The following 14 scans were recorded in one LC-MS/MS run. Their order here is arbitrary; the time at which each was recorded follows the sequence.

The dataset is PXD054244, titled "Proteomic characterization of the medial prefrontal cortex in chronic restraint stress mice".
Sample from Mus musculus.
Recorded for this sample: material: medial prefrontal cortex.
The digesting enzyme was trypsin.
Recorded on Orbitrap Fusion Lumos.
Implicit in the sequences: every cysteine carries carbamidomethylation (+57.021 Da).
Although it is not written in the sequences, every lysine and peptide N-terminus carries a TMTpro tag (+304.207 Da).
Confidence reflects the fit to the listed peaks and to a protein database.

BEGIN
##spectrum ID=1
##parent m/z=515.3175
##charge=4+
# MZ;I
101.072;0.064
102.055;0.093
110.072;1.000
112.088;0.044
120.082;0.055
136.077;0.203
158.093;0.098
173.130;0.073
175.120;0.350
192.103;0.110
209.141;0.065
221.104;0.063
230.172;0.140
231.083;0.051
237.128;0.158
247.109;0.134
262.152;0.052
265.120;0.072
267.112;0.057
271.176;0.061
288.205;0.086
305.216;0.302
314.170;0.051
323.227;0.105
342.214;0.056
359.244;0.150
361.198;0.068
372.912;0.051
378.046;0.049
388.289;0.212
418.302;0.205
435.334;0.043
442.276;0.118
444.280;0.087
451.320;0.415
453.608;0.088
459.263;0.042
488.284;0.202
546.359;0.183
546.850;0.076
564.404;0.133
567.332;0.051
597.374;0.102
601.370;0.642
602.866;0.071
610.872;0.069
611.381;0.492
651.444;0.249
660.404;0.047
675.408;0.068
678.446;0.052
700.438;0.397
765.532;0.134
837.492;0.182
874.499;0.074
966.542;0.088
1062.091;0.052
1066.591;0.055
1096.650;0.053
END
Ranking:
1. LQNKEHVIEALR (confidence 99%)
Ions assigned: 110.072: imm(H); 601.370: y5; 611.381: b5^2+; 700.438: y6; 175.120: y1; 305.216: intact tag; 418.302: b1; 488.284: y4; 546.359: b2; 837.492: y7; 359.244: y3; 158.093: y1-NH3; 102.055: imm(E); 453.608: b6^3+; 966.542: y8; 288.205: y2; 602.866: b5-NH3^2+; 101.072: imm(Q); 271.176: y2-NH3; 267.112: internal-EH; 342.214: y3-NH3; 660.404: b3; 112.088: imm(R-NH3)
Retention time: 34.4 min

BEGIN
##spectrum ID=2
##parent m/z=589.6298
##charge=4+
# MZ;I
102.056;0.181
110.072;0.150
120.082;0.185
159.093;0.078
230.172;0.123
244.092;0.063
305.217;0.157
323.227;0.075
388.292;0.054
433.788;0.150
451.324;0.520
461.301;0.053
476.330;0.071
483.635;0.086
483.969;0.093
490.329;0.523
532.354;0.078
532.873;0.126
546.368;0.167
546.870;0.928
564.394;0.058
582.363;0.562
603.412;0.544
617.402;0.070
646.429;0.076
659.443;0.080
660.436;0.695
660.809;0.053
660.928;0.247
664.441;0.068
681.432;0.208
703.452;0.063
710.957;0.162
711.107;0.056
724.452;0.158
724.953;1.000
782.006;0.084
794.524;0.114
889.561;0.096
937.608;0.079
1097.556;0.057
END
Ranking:
1. KELIINEILVMK (confidence 99%)
Ions assigned: 724.953: b7^2+; 546.870: b4^2+; 660.436: b6^2+; 582.363: y2; 603.412: b5^2+; 490.329: b3^2+; 451.324: y1; 681.432: y3; 102.056: imm(E); 305.217: intact tag; 433.788: b2^2+; 794.524: y4; 244.092: internal-NE
Retention time: 55.2 min

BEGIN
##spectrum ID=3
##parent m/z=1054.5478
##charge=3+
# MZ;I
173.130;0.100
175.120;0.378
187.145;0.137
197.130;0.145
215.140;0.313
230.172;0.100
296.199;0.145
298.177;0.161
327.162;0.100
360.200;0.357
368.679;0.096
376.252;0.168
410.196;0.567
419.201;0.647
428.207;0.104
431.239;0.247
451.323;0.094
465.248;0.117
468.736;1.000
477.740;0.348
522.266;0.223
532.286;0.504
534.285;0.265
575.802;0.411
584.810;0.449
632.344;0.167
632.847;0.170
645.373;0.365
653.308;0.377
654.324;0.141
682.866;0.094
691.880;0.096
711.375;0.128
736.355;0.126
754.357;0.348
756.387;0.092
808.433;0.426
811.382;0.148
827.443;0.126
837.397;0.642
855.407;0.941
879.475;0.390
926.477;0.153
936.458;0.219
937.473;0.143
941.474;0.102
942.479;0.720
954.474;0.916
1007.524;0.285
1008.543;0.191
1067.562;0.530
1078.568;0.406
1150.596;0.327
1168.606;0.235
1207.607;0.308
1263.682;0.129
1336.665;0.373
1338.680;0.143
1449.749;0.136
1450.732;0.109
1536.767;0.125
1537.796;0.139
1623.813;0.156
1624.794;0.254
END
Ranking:
1. CGMTTVLTLTGVSSLEEAQAYLTAGQR (confidence 99%)
Ions assigned: 855.407: b5; 954.474: b6; 837.397: b5-H2O; 1067.562: b7; 532.286: y5; 808.433: y7; 1078.568: y10; 879.475: y8; 175.120: y1; 653.308: b3; 1336.665: y12; 645.373: y6; 360.200: y3; 754.357: b4; 1150.596: b8-H2O; 215.140: internal-LT; 1207.607: y11; 1007.524: y9; 431.239: y4; 1168.606: b8; 522.266: b2; 936.458: b6-H2O; 1623.813: y15; 926.477: a6; 197.130: internal-LT-H2O; 187.145: internal-LT-CO; 1449.749: y13; 1263.682: b9-H2O; 736.355: b4-H2O; 1536.767: y14; 465.248: b1
Retention time: 59.9 min

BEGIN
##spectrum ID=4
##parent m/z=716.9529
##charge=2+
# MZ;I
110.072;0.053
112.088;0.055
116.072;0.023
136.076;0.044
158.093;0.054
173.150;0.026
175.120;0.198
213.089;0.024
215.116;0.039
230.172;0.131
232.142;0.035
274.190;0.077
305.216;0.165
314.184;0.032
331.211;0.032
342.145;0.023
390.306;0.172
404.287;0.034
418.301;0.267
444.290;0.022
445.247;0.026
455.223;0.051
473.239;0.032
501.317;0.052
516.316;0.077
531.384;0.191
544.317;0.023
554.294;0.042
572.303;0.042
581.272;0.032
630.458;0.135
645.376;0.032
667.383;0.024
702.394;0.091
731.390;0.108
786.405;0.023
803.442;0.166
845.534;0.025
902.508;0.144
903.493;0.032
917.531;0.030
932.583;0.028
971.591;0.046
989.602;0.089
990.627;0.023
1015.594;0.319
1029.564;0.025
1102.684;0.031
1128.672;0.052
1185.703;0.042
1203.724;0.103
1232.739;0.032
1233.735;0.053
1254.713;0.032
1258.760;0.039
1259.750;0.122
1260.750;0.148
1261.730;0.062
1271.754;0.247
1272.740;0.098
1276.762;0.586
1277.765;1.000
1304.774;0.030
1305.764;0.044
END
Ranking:
1. ILVTGGSGLVGR (confidence 90%)
Ions assigned: 1015.594: y11; 418.301: b1; 175.120: y1; 531.384: b2; 390.306: a1; 803.442: y9; 305.216: intact tag; 902.508: y10; 630.458: b3; 702.394: y8; 989.602: b8; 112.088: imm(R-NH3); 158.093: y1-NH3; 501.317: y5; 971.591: b8-H2O; 1258.760: b11; 215.116: y2-NH3; 232.142: y2; 331.211: y3; 314.184: y3-NH3; 645.376: y7; 1102.684: b9; 932.583: b7; 786.405: y9-NH3; 444.290: y4
Retention time: 40.2 min

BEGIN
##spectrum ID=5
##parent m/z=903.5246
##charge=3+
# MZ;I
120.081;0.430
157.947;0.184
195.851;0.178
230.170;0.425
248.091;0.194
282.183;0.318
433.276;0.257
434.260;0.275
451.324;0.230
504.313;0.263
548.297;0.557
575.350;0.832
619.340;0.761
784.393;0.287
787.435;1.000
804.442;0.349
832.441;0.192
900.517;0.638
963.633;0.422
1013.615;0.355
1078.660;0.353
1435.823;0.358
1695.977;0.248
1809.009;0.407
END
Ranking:
1. ENAPAIIFIDEIDAIATKR (confidence 99%)
Ions assigned: 787.435: b5; 619.340: b3; 900.517: b6; 548.297: b2; 120.081: imm(F); 963.633: y6; 1435.823: y10; 1013.615: b7; 1078.660: y7; 282.183: internal-PAI; 434.260: b1; 1695.977: y12
Retention time: 59.6 min

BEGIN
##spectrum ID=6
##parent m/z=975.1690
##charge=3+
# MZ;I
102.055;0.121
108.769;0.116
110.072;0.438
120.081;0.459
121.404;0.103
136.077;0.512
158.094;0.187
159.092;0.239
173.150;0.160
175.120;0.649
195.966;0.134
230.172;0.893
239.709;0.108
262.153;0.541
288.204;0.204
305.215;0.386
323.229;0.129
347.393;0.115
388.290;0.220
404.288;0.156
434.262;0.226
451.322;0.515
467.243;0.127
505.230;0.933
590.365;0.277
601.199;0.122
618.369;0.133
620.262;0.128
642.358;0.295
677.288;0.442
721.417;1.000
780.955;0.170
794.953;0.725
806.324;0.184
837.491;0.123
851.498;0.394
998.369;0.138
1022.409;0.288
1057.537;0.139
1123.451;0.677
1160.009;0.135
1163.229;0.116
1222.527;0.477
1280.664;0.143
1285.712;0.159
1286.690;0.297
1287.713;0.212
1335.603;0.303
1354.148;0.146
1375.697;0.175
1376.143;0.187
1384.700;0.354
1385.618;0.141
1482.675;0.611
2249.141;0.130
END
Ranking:
1. EALKEFDFLVTSEEGDNESR (confidence 99%)
Ions assigned: 721.417: b7^2+; 505.230: y4; 794.953: b8^2+; 1123.451: y10; 175.120: y1; 1482.675: y13; 262.153: y2; 1222.527: y11; 120.081: imm(F); 677.288: y6; 851.498: b9^2+; 305.215: intact tag; 1335.603: y12; 1022.409: y9; 590.365: b5^2+; 434.262: b1; 158.094: y1-NH3; 806.324: y7; 618.369: b3; 620.262: y5; 102.055: imm(E)
Retention time: 54.0 min

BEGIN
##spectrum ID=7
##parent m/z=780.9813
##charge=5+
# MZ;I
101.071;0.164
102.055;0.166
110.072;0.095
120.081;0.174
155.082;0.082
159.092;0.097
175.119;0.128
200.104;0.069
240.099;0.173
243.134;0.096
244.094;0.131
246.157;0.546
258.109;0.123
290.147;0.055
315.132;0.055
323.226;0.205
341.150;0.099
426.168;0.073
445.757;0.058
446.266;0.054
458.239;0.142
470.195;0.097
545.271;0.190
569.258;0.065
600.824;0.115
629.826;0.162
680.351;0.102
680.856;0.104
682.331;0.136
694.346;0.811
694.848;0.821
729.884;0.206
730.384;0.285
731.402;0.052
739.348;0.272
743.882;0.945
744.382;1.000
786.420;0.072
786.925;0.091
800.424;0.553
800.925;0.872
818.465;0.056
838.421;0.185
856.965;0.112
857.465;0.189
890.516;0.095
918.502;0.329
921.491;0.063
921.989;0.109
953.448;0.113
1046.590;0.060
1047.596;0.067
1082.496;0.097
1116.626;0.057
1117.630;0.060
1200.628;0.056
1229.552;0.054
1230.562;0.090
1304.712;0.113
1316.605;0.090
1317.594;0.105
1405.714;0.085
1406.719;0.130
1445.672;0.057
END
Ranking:
1. FLSEHPGGEEVLLEQAGADATESFEDVGHSPDAR (confidence 99%)
Ions assigned: 744.382: b11^2+ 13C; 743.882: b11^2+; 800.925: b12^2+ 13C; 694.848: b10^2+ 13C; 694.346: b10^2+; 800.424: b12^2+; 246.157: y2; 918.502: b5; 739.348: y7; 545.271: y5; 857.465: b13^2+ 13C; 838.421: y8; 120.081: imm(F); 240.099: internal-EQ-H2O; 102.055: imm(E); 101.071: imm(Q); 629.826: b9^2+; 458.239: y4; 682.331: y6; 244.094: internal-GGE; 175.119: y1; 258.109: internal-EQ; 953.448: y9; 856.965: b13^2+; 921.989: b14^2+ 13C; 341.150: internal-PGGE; 1082.496: y10; 243.134: internal-LE; 110.072: imm(H); 1316.605: y12; 155.082: internal-PG; 200.104: internal-QA; 569.258: internal-PGGEEV; 921.491: b14^2+; 315.132: internal-AGAD; 1229.552: y11
Retention time: 46.1 min

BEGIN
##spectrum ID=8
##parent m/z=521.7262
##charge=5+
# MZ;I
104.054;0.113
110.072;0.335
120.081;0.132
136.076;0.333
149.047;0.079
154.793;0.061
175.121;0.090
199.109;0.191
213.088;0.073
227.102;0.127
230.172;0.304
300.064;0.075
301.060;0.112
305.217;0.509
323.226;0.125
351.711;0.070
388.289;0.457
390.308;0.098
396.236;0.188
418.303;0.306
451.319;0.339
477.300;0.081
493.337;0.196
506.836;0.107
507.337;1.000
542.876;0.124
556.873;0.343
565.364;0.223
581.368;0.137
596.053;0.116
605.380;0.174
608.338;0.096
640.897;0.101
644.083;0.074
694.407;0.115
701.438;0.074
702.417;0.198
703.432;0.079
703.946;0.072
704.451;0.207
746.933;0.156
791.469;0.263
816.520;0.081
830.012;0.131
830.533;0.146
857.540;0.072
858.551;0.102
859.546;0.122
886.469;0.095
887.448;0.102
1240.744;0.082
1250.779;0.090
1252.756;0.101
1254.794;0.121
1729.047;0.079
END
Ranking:
1. LYKVPDGKPENK (confidence 99%)
Ions assigned: 507.337: b3^2+; 305.217: intact tag; 556.873: b4^2+; 451.319: y1; 136.076: imm(Y); 418.303: b1; 791.469: y4; 565.364: y2; 702.417: internal-PDGK; 199.109: internal-PE-CO; 396.236: y4^2+; 605.380: b8^3+; 746.933: y8^2+; 581.368: b2; 227.102: internal-PE; 694.407: y3; 640.897: y6^2+; 390.308: a1; 213.088: internal-PD
Retention time: 30.6 min

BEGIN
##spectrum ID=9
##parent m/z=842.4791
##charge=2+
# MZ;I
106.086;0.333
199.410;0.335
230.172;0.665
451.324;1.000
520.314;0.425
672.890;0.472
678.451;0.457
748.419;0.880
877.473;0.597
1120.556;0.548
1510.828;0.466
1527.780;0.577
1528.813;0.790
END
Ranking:
1. SQLDEENLK (confidence 99%)
Ions assigned: 451.324: y1; 748.419: b4; 877.473: b5; 1120.556: b7; 678.451: y3; 520.314: b2
Retention time: 31.2 min

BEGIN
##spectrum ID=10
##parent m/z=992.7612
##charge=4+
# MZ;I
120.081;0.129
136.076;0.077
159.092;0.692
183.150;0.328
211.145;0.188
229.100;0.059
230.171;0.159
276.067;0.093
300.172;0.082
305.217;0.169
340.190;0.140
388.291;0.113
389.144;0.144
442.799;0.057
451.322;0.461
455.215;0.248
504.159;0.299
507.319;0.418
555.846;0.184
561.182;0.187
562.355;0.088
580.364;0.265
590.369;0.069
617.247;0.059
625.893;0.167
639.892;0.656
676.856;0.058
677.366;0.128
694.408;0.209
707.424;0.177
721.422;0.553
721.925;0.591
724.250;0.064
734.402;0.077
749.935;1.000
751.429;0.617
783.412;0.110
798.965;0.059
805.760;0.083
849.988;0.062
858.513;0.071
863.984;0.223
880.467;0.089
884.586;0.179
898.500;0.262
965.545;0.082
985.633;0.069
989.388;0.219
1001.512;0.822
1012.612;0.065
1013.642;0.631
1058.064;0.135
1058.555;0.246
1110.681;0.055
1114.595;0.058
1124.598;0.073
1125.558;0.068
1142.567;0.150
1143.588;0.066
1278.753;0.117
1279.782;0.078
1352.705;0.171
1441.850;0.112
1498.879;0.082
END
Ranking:
1. FKEPPAYGPMCDILWSDPLEDFGNEK (confidence 99%)
Ions assigned: 749.935: b8^2+; 1001.512: b12^2+; 159.092: imm(W); 639.892: b6^2+; 1013.642: b3; 751.429: y4; 721.925: b7^2+ 13C; 721.422: b7^2+; 451.322: y1; 507.319: b3^2+; 183.150: internal-PL-CO; 504.159: internal-PMCD; 580.364: y2; 898.500: y5; 455.215: internal-DPLE; 863.984: b10^2+; 694.408: y3; 211.145: internal-PL; 555.846: b4^2+; 884.586: b2; 1352.705: y9; 305.217: intact tag; 1142.567: y7; 389.144: internal-WSD; 340.190: internal-PLE; 1058.064: b13^2+; 120.081: imm(F); 1441.850: b7; 276.067: internal-CD; 562.355: y2-H2O; 300.172: internal-LW; 136.076: imm(Y); 734.402: y4-NH3; 985.633: a3; 617.247: internal-PMCDI; 229.100: internal-PM; 676.856: y9^2+; 1114.595: b14^2+; 442.799: b2^2+; 1110.681: b4
Retention time: 58.2 min

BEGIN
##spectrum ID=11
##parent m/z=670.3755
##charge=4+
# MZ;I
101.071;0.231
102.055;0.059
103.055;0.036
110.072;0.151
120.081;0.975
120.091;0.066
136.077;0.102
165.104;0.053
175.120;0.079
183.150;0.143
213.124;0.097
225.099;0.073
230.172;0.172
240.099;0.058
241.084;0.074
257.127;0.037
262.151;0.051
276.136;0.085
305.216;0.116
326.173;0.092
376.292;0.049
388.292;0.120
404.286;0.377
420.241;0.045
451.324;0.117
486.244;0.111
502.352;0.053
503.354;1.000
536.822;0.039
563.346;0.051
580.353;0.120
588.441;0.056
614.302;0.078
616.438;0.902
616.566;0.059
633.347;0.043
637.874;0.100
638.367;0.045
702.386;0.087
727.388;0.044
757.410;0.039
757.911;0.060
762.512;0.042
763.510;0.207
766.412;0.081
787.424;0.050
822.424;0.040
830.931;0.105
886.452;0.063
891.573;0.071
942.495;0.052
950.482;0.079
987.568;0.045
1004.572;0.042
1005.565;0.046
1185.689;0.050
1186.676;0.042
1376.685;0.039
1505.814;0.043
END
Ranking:
1. VVIFQQEQENKIQSHSR (confidence 90%)
Ions assigned: 503.354: b2; 120.081: imm(F); 616.438: b3; 404.286: b1; 101.071: imm(Q); 763.510: b4; 110.072: imm(H); 580.353: y7^2+; 305.216: intact tag; 486.244: y4; 276.136: internal-FQ; 175.120: y1; 614.302: y5; 225.099: internal-SH; 891.573: b5; 757.911: y10-NH3^2+ 13C; 102.055: imm(E); 588.441: a3; 262.151: y2; 376.292: a1; 727.388: y6; 757.410: y10-NH3^2+; 257.127: internal-QQ
Retention time: 33.6 min

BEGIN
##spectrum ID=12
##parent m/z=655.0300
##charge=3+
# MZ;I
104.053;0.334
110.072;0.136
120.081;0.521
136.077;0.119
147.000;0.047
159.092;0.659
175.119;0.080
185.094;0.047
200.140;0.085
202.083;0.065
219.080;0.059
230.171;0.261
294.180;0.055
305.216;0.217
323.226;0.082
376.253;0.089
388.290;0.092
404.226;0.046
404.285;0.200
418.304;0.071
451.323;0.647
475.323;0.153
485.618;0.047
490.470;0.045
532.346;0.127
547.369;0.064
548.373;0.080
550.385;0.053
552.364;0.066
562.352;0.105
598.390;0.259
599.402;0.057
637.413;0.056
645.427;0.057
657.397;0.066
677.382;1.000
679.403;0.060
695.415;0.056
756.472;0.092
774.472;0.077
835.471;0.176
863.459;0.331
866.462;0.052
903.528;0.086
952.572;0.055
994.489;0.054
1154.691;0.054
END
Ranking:
1. VASDWMSNLGFK (confidence 99%)
Ions assigned: 677.382: b4; 159.092: imm(W); 451.323: y1; 120.081: imm(F); 104.053: imm(M); 863.459: b5; 598.390: y2; 305.216: intact tag; 404.285: b1; 835.471: a5; 475.323: b2; 562.352: b3; 202.083: internal-SN; 219.080: internal-MS; 994.489: b6
Retention time: 56.2 min

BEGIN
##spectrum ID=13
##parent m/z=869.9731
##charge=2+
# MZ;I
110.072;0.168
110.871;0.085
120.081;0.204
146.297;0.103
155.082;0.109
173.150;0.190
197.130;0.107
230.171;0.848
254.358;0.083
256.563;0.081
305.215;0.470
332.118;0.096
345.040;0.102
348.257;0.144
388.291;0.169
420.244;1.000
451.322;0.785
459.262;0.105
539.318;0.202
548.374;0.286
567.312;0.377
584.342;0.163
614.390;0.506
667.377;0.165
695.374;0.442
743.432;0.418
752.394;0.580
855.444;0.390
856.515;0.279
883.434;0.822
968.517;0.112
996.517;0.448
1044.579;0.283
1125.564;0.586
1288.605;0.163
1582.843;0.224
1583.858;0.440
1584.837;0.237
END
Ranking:
1. DFQGMLEYK (confidence 99%)
Ions assigned: 420.244: b1; 883.434: b5; 451.322: y1; 1125.564: b7; 752.394: b4; 614.390: y2; 305.215: intact tag; 996.517: b6; 695.374: b3; 743.432: y3; 855.444: a5; 567.312: b2; 1044.579: y6; 856.515: y4; 120.081: imm(F); 539.318: a2; 667.377: a3
Retention time: 46.0 min

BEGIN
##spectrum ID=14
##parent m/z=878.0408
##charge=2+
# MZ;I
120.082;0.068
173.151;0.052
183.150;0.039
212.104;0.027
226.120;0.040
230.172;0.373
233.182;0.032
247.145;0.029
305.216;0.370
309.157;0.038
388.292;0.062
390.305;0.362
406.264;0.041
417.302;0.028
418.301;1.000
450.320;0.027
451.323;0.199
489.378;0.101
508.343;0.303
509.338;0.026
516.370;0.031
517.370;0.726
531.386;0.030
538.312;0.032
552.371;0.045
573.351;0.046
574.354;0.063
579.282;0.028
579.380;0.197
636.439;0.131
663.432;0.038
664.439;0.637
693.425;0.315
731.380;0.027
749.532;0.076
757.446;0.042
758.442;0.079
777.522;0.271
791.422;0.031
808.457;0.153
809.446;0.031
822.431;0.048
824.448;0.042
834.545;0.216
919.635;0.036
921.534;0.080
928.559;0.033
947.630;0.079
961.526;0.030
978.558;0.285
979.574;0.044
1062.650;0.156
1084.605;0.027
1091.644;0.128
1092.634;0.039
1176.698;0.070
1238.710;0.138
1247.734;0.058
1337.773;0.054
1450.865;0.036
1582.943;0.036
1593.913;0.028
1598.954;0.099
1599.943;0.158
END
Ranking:
1. LVFLGLDNAGK (confidence 99%)
Ions assigned: 418.301: b1; 517.370: b2; 664.439: b3; 305.216: intact tag; 390.305: a1; 693.425: y4; 508.343: y2; 978.558: y7; 777.522: b4; 834.545: b5; 451.323: y1; 579.380: y3; 1062.650: b7; 808.457: y5; 1238.710: y9; 636.439: a3; 1091.644: y8; 489.378: a2; 921.534: y6; 947.630: b6; 749.532: a4; 1176.698: b8; 120.082: imm(F); 1247.734: b9; 1337.773: y10; 919.635: a6; 791.422: y5-NH3; 961.526: y7-NH3; 247.145: internal-VF
Retention time: 53.1 min